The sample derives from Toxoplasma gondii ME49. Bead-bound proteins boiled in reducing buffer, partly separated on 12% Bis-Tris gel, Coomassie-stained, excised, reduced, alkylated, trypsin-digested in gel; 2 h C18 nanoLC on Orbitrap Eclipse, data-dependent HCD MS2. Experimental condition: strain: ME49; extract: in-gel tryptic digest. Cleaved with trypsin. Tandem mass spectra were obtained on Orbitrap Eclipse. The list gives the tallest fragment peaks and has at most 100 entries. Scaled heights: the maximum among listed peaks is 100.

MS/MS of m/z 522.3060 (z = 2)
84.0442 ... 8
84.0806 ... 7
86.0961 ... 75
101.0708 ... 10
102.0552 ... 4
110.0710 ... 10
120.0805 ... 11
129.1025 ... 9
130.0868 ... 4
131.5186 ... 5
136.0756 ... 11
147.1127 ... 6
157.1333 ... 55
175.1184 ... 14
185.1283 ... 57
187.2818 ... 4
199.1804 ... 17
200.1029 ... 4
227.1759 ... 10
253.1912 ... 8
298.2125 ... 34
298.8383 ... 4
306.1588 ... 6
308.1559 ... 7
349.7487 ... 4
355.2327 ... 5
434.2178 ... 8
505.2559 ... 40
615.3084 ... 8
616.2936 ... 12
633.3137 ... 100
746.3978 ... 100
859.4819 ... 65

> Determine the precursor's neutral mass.
A neutral mass of 1042.597 Da follows from (m/z − 1.00728) × 2.

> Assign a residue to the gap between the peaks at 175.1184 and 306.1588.
A residue mass of 131.0405, that of methionine (M), matches the observed gap of 131.0404.

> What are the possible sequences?
1) ALLLQAQMR [0.99]

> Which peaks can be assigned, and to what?
175.1184,y1
306.1588,y2
434.2178,y3
505.2559,y4
633.3137,y5
746.3978,y6
859.4819,y7
185.1283,b2
298.2125,b3
157.1333,a2
199.1804,int LL-CO
200.1029,int QA
227.1759,int LL
355.2327,int LLQ
84.0442,imm Q-NH3
86.0961,imm L/I
101.0708,imm Q